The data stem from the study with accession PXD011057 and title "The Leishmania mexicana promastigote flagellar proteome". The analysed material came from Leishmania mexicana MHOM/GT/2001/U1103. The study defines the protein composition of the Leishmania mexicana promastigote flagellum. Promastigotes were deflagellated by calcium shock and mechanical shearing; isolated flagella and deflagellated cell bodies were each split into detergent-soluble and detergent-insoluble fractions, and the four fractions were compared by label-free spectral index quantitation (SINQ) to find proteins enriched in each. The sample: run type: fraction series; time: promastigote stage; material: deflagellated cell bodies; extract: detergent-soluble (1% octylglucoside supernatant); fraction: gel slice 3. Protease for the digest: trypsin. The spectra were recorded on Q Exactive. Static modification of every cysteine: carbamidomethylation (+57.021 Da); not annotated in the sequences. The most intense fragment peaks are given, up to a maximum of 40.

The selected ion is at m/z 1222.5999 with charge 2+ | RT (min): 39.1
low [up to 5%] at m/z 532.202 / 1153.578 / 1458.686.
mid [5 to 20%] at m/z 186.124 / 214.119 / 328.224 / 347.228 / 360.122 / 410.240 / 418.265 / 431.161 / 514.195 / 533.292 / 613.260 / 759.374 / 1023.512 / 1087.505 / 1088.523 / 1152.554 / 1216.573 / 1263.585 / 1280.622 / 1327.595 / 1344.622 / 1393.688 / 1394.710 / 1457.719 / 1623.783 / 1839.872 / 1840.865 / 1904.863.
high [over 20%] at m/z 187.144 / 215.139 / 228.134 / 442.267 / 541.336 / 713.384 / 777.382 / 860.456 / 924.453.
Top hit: TLLNVSETEIQEYFPM[Oxidation]DATVK, probability 0.99
Calculated mass: 2443.1829 Da | Mass error: +1.0 ppm | Matched intensity: 89% | Bonds covered: 13 of 20
Peak identities: 186.124 = int(NV-CO); 187.144 = a2; 214.119 = int(NV); 215.139 = b2; 228.134 = int(LN); 328.224 = b3; 347.228 = y3; 360.122 = int(PM[Oxidation]D); 418.265 = y4; 431.161 = int(PM[Oxidation]DA); 442.267 = b4; 533.292 = y5; 541.336 = b5; 713.384 = y7-CH4SO; 759.374 = y7-H2O; 777.382 = y7; 860.456 = y8-CH4SO; 924.453 = y8; 1023.512 = y9-CH4SO; 1087.505 = y9; 1152.554 = y10-CH4SO; 1216.573 = y10; 1280.622 = y11-CH4SO; 1327.595 = y11-NH3; 1344.622 = y11; 1457.719 = y12; 1623.783 = y14-CH4SO; 1839.872 = y16-CH4SO; 1840.865 = y16-CH4SO iso1